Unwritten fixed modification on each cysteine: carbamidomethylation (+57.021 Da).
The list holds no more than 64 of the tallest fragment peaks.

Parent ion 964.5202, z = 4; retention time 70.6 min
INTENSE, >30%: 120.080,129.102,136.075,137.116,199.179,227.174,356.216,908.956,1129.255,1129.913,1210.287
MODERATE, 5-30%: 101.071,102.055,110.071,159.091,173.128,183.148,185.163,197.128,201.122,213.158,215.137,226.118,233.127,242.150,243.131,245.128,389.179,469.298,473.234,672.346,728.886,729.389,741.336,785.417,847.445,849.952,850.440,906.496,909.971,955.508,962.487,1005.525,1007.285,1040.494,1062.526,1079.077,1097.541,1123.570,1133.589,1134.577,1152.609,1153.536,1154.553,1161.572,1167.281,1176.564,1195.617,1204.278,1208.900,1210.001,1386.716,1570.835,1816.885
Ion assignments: {"y10": 1133.589, "y16": 1816.885, "y16^2": 908.956, "y29^3": 1129.255, "b2": 227.174, "b3": 356.216, "b4": 469.298, "b8": 955.508, "b14^2": 849.952, "b15^2": 906.496, "y1-H2O": 129.102, "a2": 199.179, "imm(Q)": 101.071, "imm(E)": 102.055, "imm(H)": 110.071, "imm(F)": 120.080}
Best hit: IIELPFQNKHLSMFILLPKDVEDESTGLEKIEK at M+1 [90%]
Molecular formula: C176H285N41O53S; Calculated mass: 3853.0587 Da; Matched intensity: 45%; Bond coverage: 8 of 32; From protein: Serpin B5 (SERPINB5, P36952); Residues: 216-248; Protein's organism: Homo sapiens; Precursor neutral mass: 3854.052 Da (M+1 peak)

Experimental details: The biological source of the sample is Homo sapiens. Experimental condition: material: cell lysate; method: SILAC, Q Exactive; silac pair: MCF-10A vs MCF-7. The proteins were cleaved with trypsin. MS/MS fragmentation: HCD.